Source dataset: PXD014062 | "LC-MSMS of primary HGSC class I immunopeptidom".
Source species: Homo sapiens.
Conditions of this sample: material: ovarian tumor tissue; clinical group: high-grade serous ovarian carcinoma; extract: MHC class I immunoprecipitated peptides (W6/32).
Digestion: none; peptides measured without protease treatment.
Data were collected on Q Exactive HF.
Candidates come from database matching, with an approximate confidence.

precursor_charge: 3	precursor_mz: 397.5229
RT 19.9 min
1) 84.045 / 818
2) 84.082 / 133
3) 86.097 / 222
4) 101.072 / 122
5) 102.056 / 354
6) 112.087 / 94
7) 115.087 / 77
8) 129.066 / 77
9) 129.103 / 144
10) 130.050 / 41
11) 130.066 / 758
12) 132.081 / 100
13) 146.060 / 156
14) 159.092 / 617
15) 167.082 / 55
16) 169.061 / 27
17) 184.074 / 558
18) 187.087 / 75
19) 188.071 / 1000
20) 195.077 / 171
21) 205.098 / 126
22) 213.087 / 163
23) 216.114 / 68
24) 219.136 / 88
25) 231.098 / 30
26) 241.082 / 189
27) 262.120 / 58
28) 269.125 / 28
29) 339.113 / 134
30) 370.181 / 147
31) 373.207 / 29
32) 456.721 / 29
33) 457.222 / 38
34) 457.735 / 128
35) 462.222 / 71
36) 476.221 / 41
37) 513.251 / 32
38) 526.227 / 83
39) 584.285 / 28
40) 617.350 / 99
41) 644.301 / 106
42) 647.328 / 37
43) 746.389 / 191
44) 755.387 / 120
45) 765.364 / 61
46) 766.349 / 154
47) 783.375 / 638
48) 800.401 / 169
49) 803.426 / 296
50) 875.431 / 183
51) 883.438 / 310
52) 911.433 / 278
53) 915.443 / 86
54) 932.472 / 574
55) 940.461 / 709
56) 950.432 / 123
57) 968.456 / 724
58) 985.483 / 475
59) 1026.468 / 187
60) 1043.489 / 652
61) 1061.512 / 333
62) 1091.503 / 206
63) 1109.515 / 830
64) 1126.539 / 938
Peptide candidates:
1. EEERTRQGW - very high
Elemental formula: C49H75N17O18 | Precursor mass error: -0.6 ppm | Bonds covered: 6 of 8 | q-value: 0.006 | Precursor neutral mass: 1189.547 Da | Residues whose order the peaks leave open: T5-Q7
Ion assignments: 205.098 y1 | 262.120 y2 | 647.328 y5 | 803.426 y6 | 932.472 y7 | 1061.512 y8 | 187.087 y1-H2O | 915.443 y7-NH3 | 457.735 y7-H2O²⁺ | 241.082 b2-H2O | 526.227 b4-H2O | 783.375 b6-H2O | 911.433 b7-H2O | 968.456 b8-H2O | 102.056 a1 | 231.098 a2 | 84.045 E-H2O immonium | 101.072 Q immonium | 112.087 R-NH3 immonium | 159.092 W immonium